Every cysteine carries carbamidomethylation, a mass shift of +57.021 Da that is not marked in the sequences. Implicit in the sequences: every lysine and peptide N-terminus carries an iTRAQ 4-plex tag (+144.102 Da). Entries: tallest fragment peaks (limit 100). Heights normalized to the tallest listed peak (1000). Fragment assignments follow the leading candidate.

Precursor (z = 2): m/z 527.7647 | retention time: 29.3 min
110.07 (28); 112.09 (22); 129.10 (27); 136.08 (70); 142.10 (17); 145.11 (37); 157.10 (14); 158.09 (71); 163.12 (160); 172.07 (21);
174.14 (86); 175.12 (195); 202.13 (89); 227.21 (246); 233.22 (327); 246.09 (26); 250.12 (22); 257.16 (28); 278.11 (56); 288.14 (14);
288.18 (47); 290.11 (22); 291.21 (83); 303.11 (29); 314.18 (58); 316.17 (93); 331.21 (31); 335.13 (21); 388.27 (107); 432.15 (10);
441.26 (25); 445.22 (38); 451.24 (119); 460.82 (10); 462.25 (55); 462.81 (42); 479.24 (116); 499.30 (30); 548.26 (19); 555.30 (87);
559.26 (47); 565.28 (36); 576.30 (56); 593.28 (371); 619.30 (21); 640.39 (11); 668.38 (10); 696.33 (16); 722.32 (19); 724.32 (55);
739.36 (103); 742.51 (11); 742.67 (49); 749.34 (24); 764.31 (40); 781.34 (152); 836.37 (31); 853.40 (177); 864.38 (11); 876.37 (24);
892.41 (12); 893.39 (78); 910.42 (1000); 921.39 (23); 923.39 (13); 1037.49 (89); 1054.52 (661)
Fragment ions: 175.12 (y1 +R) | 331.21 (y3 +GV) | 462.25 (y4 +M) | 576.30 (y5 +N) | 739.36 (y6 +Y) | 853.40 (y7 +N) | 202.13 (b1 +G) | 316.17 (b2 +N) | 479.24 (b3 +Y) | 593.28 (b4 +N) | 724.32 (b5 +M) | 781.34 (b6 +G) | 158.09 (y1-NH3) | 257.16 (y2-NH3) | 314.18 (y3-NH3) | 445.22 (y4-NH3) | 559.26 (y5-NH3) | 722.32 (y6-NH3) | 836.37 (y7-NH3) | 764.31 (b6-NH3) | 174.14 (a1) | 288.18 (a2) | 451.24 (a3) | 565.28 (a4) | 696.33 (a5) | 1054.52 (precursor) | 288.14 (int MGV) | 303.11 (int NMG) | 112.09 (Imm-R-NH3) | 136.08 (Imm-Y) | 145.11 (tag ion)
Candidate: GNYNMGVR (99%)
Mods: only the fixed ones | Formula: C41[13C]3H71N14[15N]O13S | Matched intensity: 52% | Cleavages seen: 7 of 7 | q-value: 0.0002 | From protein: Large ribosomal subunit protein uL5 (rplE, Q5F5T9) | Neutral mass: 1053.515 Da | Order not shown by the fragments: none

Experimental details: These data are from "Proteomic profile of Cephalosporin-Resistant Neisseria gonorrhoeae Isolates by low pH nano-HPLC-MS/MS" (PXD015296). The sample was sourced from Neisseria gonorrhoeae. Sample details: material: cells; medium: GC agar; time: 20 h growth; extract: whole-cell lysate, tryptic peptides; itraq channels: reference strain ATCC 49226 (114) and three cephalosporin-resistant clinical isolates (115, 116, 117). Peptides were produced with trypsin as the protease. The experiment used Q Exactive as its mass spectrometer.